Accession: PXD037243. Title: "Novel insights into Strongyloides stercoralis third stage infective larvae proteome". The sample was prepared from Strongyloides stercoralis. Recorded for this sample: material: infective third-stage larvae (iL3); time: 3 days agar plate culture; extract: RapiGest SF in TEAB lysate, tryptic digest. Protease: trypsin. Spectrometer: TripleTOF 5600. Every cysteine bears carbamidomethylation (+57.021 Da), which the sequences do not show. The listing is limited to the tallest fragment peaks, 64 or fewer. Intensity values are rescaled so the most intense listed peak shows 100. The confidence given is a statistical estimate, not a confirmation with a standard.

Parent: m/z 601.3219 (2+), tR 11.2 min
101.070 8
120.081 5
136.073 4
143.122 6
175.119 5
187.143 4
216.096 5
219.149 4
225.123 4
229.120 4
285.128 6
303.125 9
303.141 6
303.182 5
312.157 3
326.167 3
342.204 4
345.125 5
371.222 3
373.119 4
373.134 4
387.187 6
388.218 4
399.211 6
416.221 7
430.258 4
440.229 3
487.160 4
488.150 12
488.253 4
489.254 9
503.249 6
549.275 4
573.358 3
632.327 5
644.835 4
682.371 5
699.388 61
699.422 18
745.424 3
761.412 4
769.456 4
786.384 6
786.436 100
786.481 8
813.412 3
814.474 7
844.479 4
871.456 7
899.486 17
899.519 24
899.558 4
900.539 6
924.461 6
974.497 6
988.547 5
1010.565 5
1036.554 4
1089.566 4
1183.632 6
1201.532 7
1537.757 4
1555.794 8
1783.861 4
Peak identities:
ion	m/z
y1	175.119
y2	303.182
y3	489.254
y5	699.388
y6	786.436
y7	899.519
b3	303.125
b4	416.221
b5	503.249
b8	899.486
y5-NH3	682.371
y8-NH3	1010.565
ID: SSQISPLWQR [99%]
Mods: none | Residues whose order the peaks leave open: S1-Q3, P6-L7